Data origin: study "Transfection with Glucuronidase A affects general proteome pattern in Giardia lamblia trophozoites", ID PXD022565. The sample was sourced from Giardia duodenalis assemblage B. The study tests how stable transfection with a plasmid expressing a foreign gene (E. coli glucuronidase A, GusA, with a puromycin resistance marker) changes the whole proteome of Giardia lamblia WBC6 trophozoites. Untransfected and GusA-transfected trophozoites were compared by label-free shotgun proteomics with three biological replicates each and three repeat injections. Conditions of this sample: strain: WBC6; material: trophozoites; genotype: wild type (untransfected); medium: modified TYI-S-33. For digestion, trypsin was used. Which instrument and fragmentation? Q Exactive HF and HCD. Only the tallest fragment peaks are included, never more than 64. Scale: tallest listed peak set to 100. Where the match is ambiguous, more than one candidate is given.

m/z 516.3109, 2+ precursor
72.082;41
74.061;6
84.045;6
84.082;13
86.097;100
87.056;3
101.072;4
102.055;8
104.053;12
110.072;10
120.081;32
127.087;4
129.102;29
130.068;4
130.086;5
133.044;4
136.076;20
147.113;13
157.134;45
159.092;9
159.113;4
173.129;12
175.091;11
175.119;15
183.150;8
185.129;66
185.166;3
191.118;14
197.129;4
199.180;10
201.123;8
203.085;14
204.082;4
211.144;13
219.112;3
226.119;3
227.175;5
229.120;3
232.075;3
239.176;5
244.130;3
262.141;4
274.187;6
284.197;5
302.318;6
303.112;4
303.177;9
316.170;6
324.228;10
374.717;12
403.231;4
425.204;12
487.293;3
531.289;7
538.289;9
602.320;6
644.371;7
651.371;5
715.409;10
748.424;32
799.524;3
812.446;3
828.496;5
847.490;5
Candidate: ALVPLLYDK 0.99
Modified residues: none
Chemical formula: C50H82N10O13
Calculated monoisotopic mass: 1030.6063 Da
Intensity explained: 63%
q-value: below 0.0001
Source protein: Catenin family protein (QR46_3222, A0A132NRU7)
Taxon: Giardia duodenalis
Labelled peaks:
86.097  imm. L/I
185.129  b2
157.134  a2
72.082  imm. V
748.424  y6
129.102  y1-18
136.076  imm. Y
84.082  imm. K-17
147.113  y1
211.144  internal-PL
374.717  y6^2
425.204  y3
199.180  internal-LL-28
324.228  internal-PLL
538.289  y4
183.150  internal-PL-28
602.320  internal-PLLYD
284.197  b3
130.086  y1-17
847.490  y7
227.175  internal-LL
651.371  y5
262.141  y2
197.129  internal-VP
244.130  y2-18
487.293  internal-PLLY